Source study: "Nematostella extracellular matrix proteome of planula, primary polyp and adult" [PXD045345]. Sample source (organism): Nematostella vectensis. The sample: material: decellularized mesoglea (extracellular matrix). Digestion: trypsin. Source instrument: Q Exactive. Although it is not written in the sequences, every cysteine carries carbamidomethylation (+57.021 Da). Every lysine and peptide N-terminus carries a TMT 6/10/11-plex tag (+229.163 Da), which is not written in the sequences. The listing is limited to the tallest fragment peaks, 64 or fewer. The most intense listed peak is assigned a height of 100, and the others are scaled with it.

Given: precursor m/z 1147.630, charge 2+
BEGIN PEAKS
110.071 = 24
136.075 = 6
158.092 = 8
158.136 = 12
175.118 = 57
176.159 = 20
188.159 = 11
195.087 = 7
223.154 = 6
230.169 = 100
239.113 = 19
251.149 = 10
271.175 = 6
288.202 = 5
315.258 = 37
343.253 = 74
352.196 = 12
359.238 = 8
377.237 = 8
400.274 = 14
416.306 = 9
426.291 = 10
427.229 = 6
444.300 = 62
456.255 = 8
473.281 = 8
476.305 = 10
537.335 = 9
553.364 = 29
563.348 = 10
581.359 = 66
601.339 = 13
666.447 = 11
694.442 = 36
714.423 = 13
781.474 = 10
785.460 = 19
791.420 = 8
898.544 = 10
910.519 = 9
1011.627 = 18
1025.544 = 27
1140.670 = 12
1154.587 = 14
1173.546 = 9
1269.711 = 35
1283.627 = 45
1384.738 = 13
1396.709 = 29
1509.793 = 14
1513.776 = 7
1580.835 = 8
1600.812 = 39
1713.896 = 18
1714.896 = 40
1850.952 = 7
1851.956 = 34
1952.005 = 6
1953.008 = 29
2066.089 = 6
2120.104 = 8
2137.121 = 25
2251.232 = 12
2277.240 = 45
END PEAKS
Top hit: LTHLSEDEELLALQNALR - very high
Modified residues: only the fixed ones
Theoretical neutral mass: 2293.2481 Da
Explained intensity: 76%
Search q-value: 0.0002
Observed mass: 2293.245 Da
Residues the ladder does not order: none
Fragment assignments:
y1: 175.12
y2: 288.20
y3: 359.24
y4: 473.28
y5: 601.34
y6: 714.42
y7: 785.46
y8: 898.54
y9: 1011.63
y10: 1140.67
y11: 1269.71
y12: 1384.74
y13: 1513.78
y14: 1600.81
y15: 1713.90
y16: 1850.95
y17: 1952.01
b1: 343.25
b2: 444.30
b3: 581.36
b4: 694.44
b5: 781.47
b6: 910.52
b7: 1025.54
b8: 1154.59
b9: 1283.63
b10: 1396.71
b11: 1509.79
b12: 1580.84
y1-NH3: 158.09
y2-NH3: 271.18
y4-NH3: 456.26
b2-H2O: 426.29
b3-H2O: 563.35
a1: 315.26
a2: 416.31
a3: 553.36
a4: 666.45
internal HL-CO: 223.15
internal TH: 239.11
internal HL: 251.15
internal THL: 352.20
internal ALQN: 427.23
imm(H): 110.07
tag ion: 230.17